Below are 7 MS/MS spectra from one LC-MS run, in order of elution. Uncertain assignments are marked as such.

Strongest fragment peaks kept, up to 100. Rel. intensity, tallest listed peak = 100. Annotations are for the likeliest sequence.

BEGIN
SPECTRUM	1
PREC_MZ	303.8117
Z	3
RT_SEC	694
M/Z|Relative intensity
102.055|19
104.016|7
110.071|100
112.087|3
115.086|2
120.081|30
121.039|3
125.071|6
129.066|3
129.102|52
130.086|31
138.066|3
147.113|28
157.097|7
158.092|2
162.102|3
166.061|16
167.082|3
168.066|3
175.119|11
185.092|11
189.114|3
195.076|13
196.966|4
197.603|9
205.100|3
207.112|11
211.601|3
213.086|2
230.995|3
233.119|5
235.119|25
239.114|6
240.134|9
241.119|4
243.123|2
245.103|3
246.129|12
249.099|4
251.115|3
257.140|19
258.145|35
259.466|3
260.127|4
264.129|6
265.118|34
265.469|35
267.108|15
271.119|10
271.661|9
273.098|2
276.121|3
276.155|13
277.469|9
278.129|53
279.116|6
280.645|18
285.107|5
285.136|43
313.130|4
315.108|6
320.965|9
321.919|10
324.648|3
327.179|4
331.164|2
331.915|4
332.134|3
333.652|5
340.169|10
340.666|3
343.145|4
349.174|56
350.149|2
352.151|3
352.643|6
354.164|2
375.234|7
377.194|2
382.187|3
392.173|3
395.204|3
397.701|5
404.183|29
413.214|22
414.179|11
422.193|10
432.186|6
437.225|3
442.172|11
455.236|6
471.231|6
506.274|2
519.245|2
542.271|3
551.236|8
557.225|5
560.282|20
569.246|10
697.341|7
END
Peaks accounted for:
* 147.113 = y1 +K
* 276.155 = y2 +E
* 413.214 = y3 +H
* 207.112 = y3^2+
* 560.282 = y4 +F
* 280.645 = y4^2+
* 697.341 = y5 +H
* 349.174 = y5^2+
* 233.119 = y5^3+
* 397.701 = y6^2+ +P
* 265.469 = y6^3+
* 213.086 = b2 +DP
* 350.149 = b3 +H
* 129.102 = y1-H2O
* 130.086 = y1-NH3
* 258.145 = y2-H2O
* 395.204 = y3-H2O
* 542.271 = y4-H2O
* 340.169 = y5-H2O^2+
* 195.076 = b2-H2O
* 332.134 = b3-H2O
* 185.092 = a2
* 382.187 = int(PHF)
* 414.179 = int(FHE)
* 422.193 = int(HFH)
* 519.245 = int(PHFH)
* 551.236 = int(HFHE)
* 102.055 = imm(E)
* 110.071 = imm(H)
* 120.081 = imm(F)
First choice: DPHFHEK
ID confidence: 0.99
Other candidates: nothing close
Chemical formula: C41H56N12O12 | Calculated monoisotopic mass: 908.4141 Da | Share of listed intensity explained: 51% | Bonds covered: 6 of 6

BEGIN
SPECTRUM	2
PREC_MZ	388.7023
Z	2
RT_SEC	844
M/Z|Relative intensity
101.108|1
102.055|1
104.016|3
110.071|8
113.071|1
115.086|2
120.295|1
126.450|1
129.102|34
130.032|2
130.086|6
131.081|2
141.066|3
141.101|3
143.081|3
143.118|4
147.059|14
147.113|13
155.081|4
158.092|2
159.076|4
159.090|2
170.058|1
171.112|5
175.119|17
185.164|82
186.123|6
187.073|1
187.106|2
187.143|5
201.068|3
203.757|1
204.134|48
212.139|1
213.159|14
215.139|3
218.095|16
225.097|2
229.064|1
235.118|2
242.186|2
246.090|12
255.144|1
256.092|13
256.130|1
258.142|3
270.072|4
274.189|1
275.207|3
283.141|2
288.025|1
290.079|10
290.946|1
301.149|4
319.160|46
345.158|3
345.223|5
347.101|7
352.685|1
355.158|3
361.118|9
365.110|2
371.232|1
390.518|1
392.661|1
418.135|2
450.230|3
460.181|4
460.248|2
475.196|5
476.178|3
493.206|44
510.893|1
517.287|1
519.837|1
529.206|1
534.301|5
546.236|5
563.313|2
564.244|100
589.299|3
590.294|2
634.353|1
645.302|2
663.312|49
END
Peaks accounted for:
* 147.113 = y1 +K
* 204.134 = y2 +G
* 319.160 = y3 +D
* 493.206 = y4 +C[Propionamide]
* 564.244 = y5 +A
* 663.312 = y6 +V
* 213.159 = b2 +IV
* 129.102 = y1-H2O
* 130.086 = y1-NH3
* 186.123 = y2-H2O
* 187.106 = y2-NH3
* 301.149 = y3-H2O
* 475.196 = y4-H2O
* 476.178 = y4-NH3
* 546.236 = y5-H2O
* 645.302 = y6-H2O
* 185.164 = a2
* 143.118 = int(VA-CO)
* 171.112 = int(VA)
* 218.095 = int(AC[Propionamide]-CO)
* 246.090 = int(AC[Propionamide])
* 290.079 = int(C[Propionamide]D)
* 345.158 = int(VAC[Propionamide])
* 347.101 = int(C[Propionamide]DG)
* 361.118 = int(AC[Propionamide]D)
* 418.135 = int(AC[Propionamide]DG)
* 101.108 = imm(K)
First choice: IVAC[Propionamide]DGK
ID confidence: 0.90
Other candidates: nothing close
Chemical formula: C32H57N9O11S | Calculated monoisotopic mass: 775.3898 Da | Share of listed intensity explained: 76% | Bonds covered: 6 of 6

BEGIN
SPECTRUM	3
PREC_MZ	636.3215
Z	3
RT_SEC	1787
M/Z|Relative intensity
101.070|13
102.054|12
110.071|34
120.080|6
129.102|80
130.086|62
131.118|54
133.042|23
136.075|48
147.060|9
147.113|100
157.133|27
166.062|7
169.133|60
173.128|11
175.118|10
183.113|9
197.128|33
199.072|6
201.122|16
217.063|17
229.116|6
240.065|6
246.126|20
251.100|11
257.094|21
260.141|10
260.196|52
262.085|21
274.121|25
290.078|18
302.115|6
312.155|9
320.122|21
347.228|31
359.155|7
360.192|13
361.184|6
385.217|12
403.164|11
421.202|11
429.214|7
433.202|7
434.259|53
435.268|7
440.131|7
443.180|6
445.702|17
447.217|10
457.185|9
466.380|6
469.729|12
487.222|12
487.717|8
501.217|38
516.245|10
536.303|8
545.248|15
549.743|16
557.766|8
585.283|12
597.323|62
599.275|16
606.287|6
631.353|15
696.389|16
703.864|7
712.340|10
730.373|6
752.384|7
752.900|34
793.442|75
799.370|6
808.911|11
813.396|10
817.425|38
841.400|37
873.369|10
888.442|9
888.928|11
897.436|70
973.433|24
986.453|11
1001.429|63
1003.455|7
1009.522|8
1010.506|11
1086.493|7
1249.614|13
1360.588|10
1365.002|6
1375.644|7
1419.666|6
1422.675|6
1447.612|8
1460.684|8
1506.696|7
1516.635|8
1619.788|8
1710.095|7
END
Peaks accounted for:
* 147.113 = y1 +K
* 260.196 = y2 +L
* 347.228 = y3 +S
* 434.259 = y4 +S
* 597.323 = y5 +Y
* 696.389 = y6 +V
* 793.442 = y7 +P
* 1249.614 = y11
* 752.900 = y13^2+ +VR
* 817.425 = y14^2+ +E
* 897.436 = y15^2+ +C[Carbamidomethyl]
* 274.121 = b2 +IC[Carbamidomethyl]
* 403.164 = b3 +E
* 986.453 = b8
* 606.287 = b10^2+ +QP
* 129.102 = y1-H2O
* 130.086 = y1-NH3
* 808.911 = y14-NH3^2+
* 888.928 = y15-NH3^2+
* 246.126 = a2
* 169.133 = int(PV-CO)
* 173.128 = int(SL-CO)
* 183.113 = int(SL-H2O)
* 197.128 = int(PV)
* 201.122 = int(SL)
* 229.116 = int(EV)
* 251.100 = int(YS)
* 262.085 = int(C[Carbamidomethyl]E-CO)
* 290.078 = int(C[Carbamidomethyl]E)
* 360.192 = int(PVY)
* 385.217 = int(EVR)
* 457.185 = int(PC[Propionamide]GQ)
* 545.248 = int(C[Carbamidomethyl]EVR)
* 101.070 = imm(Q)
* 102.054 = imm(E)
* 133.042 = imm(C(cam))
* 136.075 = imm(Y)
First choice: IC[Carbamidomethyl]EVRPC[Propionamide]GQPVYSSLK
ID confidence: 0.70
Other candidates: other (0.30)

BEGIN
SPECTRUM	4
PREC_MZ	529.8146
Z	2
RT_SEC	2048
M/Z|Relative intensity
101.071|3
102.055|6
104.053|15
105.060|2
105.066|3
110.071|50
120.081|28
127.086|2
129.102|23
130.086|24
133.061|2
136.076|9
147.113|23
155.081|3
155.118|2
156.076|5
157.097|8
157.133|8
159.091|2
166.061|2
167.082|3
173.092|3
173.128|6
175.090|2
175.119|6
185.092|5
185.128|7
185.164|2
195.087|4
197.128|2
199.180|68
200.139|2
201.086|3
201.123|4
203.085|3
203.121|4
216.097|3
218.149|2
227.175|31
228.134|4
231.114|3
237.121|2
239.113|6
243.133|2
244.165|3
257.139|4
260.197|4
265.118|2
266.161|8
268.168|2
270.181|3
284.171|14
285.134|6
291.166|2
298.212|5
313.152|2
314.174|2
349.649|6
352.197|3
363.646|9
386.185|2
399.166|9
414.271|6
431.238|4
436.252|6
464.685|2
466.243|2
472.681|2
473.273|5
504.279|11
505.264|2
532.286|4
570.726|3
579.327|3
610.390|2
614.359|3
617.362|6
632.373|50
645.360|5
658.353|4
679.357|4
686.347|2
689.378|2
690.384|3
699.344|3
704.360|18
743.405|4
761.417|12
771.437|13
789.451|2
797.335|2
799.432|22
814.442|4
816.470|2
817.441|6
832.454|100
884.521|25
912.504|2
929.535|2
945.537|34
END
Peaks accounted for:
* 147.113 = y1 +K
* 260.197 = y2 +I
* 414.271 = y4 +PG
* 610.390 = y6 +PV
* 761.417 = y7 +E[Cation:Na]
* 832.454 = y8 +A
* 945.537 = y9 +L
* 473.273 = y9^2+
* 227.175 = b2 +LL
* 298.212 = b3 +A
* 645.360 = b6 +E[Cation:Na]PV
* 799.432 = b8 +PG
* 129.102 = y1-H2O
* 130.086 = y1-NH3
* 743.405 = y7-H2O
* 814.442 = y8-H2O
* 199.180 = a2
* 617.362 = a6
* 771.437 = a8
* 127.086 = int(PG-CO)
* 155.081 = int(PG)
* 157.133 = int(LA-CO)
* 185.128 = int(LA)
* 197.128 = int(PV)
* 268.168 = int(PGI)
First choice: LLAEPVPGIK plus a sodium ion in place of a proton (+21.982 Da), site not determined
ID confidence: 0.90
Other candidates: nothing close

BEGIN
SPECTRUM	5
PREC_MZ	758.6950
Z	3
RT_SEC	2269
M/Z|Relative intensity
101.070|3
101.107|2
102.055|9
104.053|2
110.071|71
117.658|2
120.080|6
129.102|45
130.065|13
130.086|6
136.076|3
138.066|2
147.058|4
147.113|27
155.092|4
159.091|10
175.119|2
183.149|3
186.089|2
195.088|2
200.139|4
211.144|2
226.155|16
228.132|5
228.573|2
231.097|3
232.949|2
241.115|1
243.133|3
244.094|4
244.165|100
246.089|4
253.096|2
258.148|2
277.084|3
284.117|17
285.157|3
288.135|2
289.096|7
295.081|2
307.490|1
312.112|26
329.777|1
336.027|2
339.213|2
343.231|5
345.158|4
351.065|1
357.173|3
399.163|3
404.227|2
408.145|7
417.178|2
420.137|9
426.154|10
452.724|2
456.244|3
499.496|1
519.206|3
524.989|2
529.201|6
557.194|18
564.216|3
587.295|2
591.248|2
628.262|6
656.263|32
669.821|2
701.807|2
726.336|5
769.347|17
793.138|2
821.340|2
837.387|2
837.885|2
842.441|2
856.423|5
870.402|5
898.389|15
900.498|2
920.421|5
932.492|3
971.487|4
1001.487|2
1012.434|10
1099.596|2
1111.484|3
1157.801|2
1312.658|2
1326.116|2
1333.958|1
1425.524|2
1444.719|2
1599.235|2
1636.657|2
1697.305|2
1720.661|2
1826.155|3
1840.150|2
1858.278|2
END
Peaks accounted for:
* 147.113 = y1 +K
* 244.165 = y2 +P
* 343.231 = y3 +V
* 312.112 = b2 +HC[Propionamide]
* 426.154 = b3 +N
* 557.194 = b4 +M
* 656.263 = b5 +V
* 769.347 = b6 +L
* 898.389 = b7 +E
* 1012.434 = b8 +N
* 129.102 = y1-H2O
* 130.086 = y1-NH3
* 226.155 = y2-H2O
* 842.441 = y7-CH4SO
* 971.487 = y8-CH4SO
* 408.145 = b3-H2O
* 284.117 = a2
* 529.201 = a4
* 231.097 = int(TE)
* 243.133 = int(LE)
* 244.094 = int(EN)
* 246.089 = int(NM)
* 277.084 = int(EM[Oxidation])
* 288.135 = int(WT)
* 289.096 = int(C[Propionamide]N)
* 345.158 = int(NMV)
* 357.173 = int(LEN)
* 399.163 = int(WTE-H2O)
* 417.178 = int(WTE)
* 420.137 = int(C[Propionamide]NM)
* 456.244 = int(VLEN)
* 519.206 = int(C[Propionamide]NMV)
* 101.107 = imm(K)
* 102.055 = imm(E)
* 104.053 = imm(M)
* 110.071 = imm(H)
* 159.091 = imm(W)
First choice: HC[Propionamide]NMVLENVKEM[Oxidation]WTEVPK
ID confidence: 0.75
Other candidates: other (0.25)

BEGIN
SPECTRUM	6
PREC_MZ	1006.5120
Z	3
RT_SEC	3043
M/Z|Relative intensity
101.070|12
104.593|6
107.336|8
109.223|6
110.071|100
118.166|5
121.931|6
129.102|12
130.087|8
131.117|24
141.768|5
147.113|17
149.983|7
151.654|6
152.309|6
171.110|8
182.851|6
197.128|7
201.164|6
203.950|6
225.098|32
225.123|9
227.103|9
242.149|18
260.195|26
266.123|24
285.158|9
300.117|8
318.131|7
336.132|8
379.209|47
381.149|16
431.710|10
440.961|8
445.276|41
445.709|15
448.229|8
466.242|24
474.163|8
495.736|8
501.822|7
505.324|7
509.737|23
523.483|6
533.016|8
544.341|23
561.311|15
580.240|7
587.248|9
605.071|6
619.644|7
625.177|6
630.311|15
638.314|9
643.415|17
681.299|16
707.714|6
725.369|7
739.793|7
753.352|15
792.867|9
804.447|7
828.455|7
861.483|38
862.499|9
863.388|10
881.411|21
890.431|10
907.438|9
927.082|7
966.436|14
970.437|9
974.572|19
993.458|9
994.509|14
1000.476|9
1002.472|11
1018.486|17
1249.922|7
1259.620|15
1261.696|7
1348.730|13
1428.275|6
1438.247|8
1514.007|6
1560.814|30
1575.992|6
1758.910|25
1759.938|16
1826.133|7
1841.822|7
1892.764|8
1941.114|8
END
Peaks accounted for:
* 147.113 = y1 +K
* 260.195 = y2 +L
* 445.276 = y4 +GQ
* 544.341 = y5 +V
* 643.415 = y6 +V
* 861.483 = y8 +SM
* 974.572 = y9 +I
* 1261.696 = y11 +C[Propionamide]I
* 1348.730 = y12 +S
* 1560.814 = y14 +PD
* 1758.910 = y16 +PT
* 242.149 = b2 +IQ
* 379.209 = b3 +H
* 466.242 = b4 +S
* 994.509 = b9
* 1259.620 = b11 +HQ
* 630.311 = b11^2+
* 129.102 = y1-H2O
* 130.087 = y1-NH3
* 225.123 = b2-NH3
* 448.229 = b4-H2O
* 561.311 = b5-H2O
* 225.098 = int(HS)
* 266.123 = int(QH)
* 285.158 = int(VGQ)
* 300.117 = int(PDS)
* 381.149 = int(QDH)
* 474.163 = int(PDSC[Propionamide])
* 587.248 = int(PDSC[Propionamide]I)
* 101.070 = imm(Q)
* 110.071 = imm(H)
First choice: IQHSITAQDHQPTPDSC[Propionamide]IISMVVGQLK
ID confidence: 0.70
Other candidates: other (0.30)

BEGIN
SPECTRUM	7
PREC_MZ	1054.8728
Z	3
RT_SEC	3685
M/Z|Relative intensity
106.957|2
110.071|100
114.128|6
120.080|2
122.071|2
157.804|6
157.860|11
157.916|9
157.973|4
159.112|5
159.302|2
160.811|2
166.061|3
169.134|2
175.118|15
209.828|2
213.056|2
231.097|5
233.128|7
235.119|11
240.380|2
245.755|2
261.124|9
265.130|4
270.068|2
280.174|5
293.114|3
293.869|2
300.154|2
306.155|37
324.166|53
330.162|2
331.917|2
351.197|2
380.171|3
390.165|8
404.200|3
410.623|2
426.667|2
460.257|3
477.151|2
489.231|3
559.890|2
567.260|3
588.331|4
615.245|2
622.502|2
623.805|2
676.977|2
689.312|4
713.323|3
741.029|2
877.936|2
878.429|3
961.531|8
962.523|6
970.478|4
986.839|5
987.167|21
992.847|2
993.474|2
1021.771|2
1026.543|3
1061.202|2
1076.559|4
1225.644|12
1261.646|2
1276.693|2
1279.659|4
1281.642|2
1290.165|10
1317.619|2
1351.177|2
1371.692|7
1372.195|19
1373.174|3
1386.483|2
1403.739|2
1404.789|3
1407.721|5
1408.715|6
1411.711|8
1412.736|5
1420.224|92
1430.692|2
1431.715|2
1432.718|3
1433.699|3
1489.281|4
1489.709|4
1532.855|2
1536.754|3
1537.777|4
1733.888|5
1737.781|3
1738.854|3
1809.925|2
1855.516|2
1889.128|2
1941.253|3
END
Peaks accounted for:
* 175.118 = y1 +R
* 588.331 = y4 +QWV
* 961.531 = y7 +PYL
* 1279.659 = y10 +GNF
* 1407.721 = y11 +Q
* 1536.754 = y12 +E
* 1225.644 = y21^2+
* 1290.165 = y22^2+ +E
* 1371.692 = y23^2+ +Y
* 1420.224 = y24^2+ +P
* 324.166 = b3 +SVH
* 713.323 = b6 +PYE
* 567.260 = b10^2+
* 623.805 = b11^2+ +I
* 1281.642 = y22-NH3^2+
* 1411.711 = y24-NH3^2+
* 306.155 = b3-H2O
* 159.112 = a2
* 233.128 = int(PY-CO)
* 235.119 = int(HP)
* 261.124 = int(PY)
* 293.114 = int(YE)
* 300.154 = int(EVA)
* 390.165 = int(PYE)
* 489.231 = int(PYEV)
* 110.071 = imm(H)
* 120.080 = imm(F)
* 1372.195 = y23^2+ 13C
* 1408.715 = y11 13C
First choice: SVHPYEVAEVIALPVEQGNFPYLQWVR + a sodium ion in place of a proton (+21.982 Da) (site open)
ID confidence: 0.90
Other candidates: nothing close

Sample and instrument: The biological material was derived from Homo sapiens. Protease: trypsin. Which instrument and fragmentation? LTQ Orbitrap Velos and HCD.